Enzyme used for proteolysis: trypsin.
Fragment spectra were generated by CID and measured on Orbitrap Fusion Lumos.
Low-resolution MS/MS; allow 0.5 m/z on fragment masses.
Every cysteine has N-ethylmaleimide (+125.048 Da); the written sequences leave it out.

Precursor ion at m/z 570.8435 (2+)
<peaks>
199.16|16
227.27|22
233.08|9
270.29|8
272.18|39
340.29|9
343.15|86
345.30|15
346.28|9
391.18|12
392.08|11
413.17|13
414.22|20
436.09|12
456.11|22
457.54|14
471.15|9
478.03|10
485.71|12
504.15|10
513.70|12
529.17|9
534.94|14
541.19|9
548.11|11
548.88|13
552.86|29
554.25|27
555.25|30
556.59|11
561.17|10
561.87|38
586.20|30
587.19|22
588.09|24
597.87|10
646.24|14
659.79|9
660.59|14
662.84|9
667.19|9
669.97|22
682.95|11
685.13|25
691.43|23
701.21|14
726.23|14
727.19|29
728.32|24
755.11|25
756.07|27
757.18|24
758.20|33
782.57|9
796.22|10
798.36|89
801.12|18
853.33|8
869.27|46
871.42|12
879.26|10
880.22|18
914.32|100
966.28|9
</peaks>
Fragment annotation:
* 199.16 = a2
* 272.18 = y2
* 340.29 = b3
* 343.15 = y3
* 456.11 = y4
* 471.15 = b4
* 555.25 = y5
* 561.87 = precursor-H2O++
* 586.20 = b5
* 667.19 = b6-H2O
* 685.13 = b6
* 798.36 = b7
* 801.12 = y7
* 869.27 = b8
* 914.32 = y8
* 966.28 = b9
Putative peptide: IILMDVLAPR
Match probability: 99%
Modifications: none; Monoisotopic mass: 1139.6737 Da; Precursor mass error: -1.1 ppm; Share of listed intensity explained: 44%; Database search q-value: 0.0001; Measured neutral mass: 1139.672 Da